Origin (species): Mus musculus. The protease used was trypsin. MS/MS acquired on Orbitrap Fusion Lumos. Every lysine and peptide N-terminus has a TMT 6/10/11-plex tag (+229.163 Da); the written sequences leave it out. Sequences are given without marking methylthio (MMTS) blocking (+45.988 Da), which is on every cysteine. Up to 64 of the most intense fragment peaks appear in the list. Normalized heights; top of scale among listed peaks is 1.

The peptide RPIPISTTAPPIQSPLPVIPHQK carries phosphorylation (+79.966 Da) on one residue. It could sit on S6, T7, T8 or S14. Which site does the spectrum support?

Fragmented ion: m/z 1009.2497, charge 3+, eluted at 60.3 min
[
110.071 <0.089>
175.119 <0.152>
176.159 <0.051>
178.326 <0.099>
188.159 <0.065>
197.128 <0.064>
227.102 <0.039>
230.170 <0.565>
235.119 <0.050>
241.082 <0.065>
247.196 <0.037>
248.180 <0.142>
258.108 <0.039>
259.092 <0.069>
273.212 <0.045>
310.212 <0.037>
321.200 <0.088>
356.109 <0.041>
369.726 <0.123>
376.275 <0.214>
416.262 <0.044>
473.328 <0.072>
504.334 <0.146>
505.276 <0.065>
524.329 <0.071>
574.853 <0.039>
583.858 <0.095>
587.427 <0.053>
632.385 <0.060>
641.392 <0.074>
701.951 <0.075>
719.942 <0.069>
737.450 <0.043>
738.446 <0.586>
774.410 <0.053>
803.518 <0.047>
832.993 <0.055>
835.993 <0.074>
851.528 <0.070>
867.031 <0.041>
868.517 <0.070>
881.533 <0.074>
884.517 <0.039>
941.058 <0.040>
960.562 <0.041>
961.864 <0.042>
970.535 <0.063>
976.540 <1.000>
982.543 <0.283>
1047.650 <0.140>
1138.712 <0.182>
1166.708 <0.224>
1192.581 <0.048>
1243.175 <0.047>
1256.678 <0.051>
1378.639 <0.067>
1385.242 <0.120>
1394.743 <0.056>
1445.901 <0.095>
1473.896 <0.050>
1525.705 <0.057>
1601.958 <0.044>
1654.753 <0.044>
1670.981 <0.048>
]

The modification resides on S14; written in full, RPIPISTTAPPIQS(+79.97)PLPVIPHQK. For b9++ at 583.858, b10++ at 632.385 and b9 at 1166.708, S14 gives a match and placement on T8 gives none. The signal assigned to b9++ at 583.858, b10++ at 632.385 and b9 at 1166.708 is compatible with S14 and not with T7. Fits S14, not S6: b9++ at 583.858, b10++ at 632.385 and b9 at 1166.708.

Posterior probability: 0.99
Explained peaks:
ion	m/z
y4	738.446
tag ion	230.170
b9	1166.708
y1	376.275
a9	1138.712
y2	504.334
y7	1047.650
y4++	369.726
a12	1445.901
b9++	583.858
imm H	110.071
y3++	321.200
y3	641.392
y14-H3PO4++	881.533
b14-H3PO4++	835.993
y7++	524.329
y5	851.528
b10++	632.385
b12	1473.896
b14-H3PO4	1670.981
b13	1601.958
b12++	737.450
b16-H3PO4++	941.058
b9-H2O++	574.853
b15-H3PO4++	884.517
int. LPV	310.212